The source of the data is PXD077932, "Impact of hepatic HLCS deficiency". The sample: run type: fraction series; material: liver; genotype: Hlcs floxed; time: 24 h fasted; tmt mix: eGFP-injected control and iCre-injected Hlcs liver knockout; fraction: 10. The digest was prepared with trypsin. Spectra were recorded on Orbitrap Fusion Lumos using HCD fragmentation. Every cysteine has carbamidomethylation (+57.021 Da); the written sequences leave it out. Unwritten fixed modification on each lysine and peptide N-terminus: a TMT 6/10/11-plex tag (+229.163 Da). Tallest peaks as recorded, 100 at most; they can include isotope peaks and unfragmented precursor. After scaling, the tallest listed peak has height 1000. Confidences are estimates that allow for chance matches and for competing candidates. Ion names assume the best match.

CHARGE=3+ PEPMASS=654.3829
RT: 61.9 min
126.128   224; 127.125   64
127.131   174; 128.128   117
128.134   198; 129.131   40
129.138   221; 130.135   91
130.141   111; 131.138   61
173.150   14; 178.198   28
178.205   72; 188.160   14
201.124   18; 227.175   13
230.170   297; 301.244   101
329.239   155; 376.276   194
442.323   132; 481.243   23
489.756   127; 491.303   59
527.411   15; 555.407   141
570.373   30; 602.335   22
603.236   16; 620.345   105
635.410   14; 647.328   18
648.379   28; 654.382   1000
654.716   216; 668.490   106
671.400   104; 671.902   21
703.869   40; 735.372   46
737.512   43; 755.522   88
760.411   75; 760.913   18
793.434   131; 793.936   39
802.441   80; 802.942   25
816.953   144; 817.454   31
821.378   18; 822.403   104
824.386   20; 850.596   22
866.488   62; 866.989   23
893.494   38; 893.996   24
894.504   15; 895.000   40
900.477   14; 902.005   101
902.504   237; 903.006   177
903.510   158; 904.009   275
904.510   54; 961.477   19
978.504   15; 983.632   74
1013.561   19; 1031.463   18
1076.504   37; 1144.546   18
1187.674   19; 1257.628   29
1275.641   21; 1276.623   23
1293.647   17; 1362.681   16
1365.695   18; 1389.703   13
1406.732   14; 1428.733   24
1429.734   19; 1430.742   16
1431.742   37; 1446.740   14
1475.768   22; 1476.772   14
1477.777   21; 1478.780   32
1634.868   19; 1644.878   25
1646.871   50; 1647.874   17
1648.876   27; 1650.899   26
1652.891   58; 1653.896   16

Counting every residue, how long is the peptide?
It contains 13 residues.

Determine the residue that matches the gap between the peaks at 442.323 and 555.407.
gap=113.084; residue=leucine or isoleucine (L/I); residue mass=113.084

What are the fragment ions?
m/z 376.276: y1 +K
m/z 491.303: y2 +D
m/z 620.345: y3 +E
m/z 735.372: y4 +D
m/z 822.403: y5 +S
m/z 978.504: y6 +R
m/z 489.756: y6++
m/z 1293.647: y9 +SLD
m/z 647.328: y9++
m/z 1406.732: y10 +L
m/z 703.869: y10++
m/z 760.411: y11++ +I
m/z 816.953: y12++ +I
m/z 329.239: b1 +V
m/z 442.323: b2 +I
m/z 555.407: b3 +I
m/z 668.490: b4 +L
m/z 755.522: b5 +S
m/z 983.632: b7 +LD
m/z 570.373: b8++ +R
m/z 671.400: b10++ +SD
m/z 793.434: b12++ +ED
m/z 602.335: y3-H2O
m/z 961.477: y6-NH3
m/z 481.243: y6-NH3++
m/z 1076.504: y7-NH3
m/z 1275.641: y9-H2O
m/z 1276.623: y9-NH3
m/z 1389.703: y10-NH3
m/z 737.512: b5-H2O
m/z 850.596: b6-H2O
m/z 301.244: a1
m/z 527.411: a3
m/z 648.379: p-H2O+++
m/z 654.382: p+++
m/z 201.124: int LS
m/z 227.175: int II
m/z 230.170: whole tag
m/z 126.128: tag reporter
m/z 127.125: tag reporter
m/z 127.131: tag reporter
m/z 128.128: tag reporter
m/z 128.134: tag reporter
m/z 129.131: tag reporter
m/z 129.138: tag reporter
m/z 130.135: tag reporter
m/z 130.141: tag reporter
m/z 131.138: tag reporter
m/z 654.716: p+++ isotope
m/z 671.902: b10++ isotope
m/z 760.913: y11++ isotope
m/z 793.936: b12++ isotope
m/z 817.454: y12++ isotope

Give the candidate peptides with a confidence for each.
- VIILSLDRSDEDK, 99%

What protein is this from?
Eukaryotic translation initiation factor 4 gamma 2 (Eif4g2, Q62448), residues 584 to 596.